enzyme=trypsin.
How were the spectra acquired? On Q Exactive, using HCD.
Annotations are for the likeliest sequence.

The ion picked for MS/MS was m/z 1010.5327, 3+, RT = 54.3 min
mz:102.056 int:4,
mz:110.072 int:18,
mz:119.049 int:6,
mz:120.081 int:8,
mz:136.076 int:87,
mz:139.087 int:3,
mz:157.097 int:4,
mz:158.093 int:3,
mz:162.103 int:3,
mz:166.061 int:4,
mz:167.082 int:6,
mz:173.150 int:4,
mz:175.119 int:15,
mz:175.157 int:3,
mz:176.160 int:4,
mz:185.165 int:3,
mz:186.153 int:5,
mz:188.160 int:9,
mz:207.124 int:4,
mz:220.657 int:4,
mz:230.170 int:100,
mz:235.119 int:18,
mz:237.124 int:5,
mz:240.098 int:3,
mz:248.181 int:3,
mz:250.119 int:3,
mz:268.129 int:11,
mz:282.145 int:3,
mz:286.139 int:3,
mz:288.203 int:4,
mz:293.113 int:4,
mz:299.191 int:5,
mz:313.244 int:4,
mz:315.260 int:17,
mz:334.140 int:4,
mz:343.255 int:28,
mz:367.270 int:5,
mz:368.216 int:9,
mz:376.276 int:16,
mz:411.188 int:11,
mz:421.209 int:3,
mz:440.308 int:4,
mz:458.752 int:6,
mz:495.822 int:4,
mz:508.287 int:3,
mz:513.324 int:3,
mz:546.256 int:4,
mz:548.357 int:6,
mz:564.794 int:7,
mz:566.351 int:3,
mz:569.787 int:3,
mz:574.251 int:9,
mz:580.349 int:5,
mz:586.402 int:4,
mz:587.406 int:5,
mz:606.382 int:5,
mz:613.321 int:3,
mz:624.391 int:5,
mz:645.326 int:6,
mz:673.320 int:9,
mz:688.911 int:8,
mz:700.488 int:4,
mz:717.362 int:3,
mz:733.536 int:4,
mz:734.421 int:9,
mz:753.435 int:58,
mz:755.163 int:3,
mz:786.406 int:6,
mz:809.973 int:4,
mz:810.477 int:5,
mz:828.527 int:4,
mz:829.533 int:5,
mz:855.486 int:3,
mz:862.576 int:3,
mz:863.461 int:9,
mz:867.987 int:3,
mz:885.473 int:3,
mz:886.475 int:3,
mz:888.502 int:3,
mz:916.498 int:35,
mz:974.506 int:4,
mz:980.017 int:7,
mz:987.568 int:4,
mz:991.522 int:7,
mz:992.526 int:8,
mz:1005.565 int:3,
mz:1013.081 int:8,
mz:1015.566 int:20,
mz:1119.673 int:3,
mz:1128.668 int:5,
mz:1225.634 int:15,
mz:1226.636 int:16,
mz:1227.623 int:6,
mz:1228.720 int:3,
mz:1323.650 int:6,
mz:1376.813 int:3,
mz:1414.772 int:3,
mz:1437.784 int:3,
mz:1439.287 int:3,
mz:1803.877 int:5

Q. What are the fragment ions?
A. y1+ 175.119; y2+ 288.203; y4+ 548.357; y6+ 734.421; y7+ 863.461; y8+ 991.522; y9++ 564.794; y10+ 1225.634; y10++ 613.321; b1+ 343.255; b2+ 440.308; b4+ 624.391; b5+ 753.435; b6+ 916.498; b7+ 1015.566; y1-NH3+ 158.093; b4-H2O+ 606.382; a1+ 315.260; a6+ 888.502; a7+ 987.568; int(PH-CO) 207.124; int(PH) 235.119; int(PST-H2O) 268.129; int(PPS) 282.145; int(PST) 286.139; int(EY) 293.113; int(GEF) 334.140; int(PPSE) 411.188; int(PPSEY) 574.251; int(PPSEYV) 673.320; Imm-E 102.056; Imm-H 110.072; Imm-F 120.081; Imm-Y 136.076; cleaved tag 230.170; y8+ isotope 992.526; y10+ isotope 1226.636

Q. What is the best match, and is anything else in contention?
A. (tmt)-LPPSEYVIVPSTYEPHQEGEFILR [firm]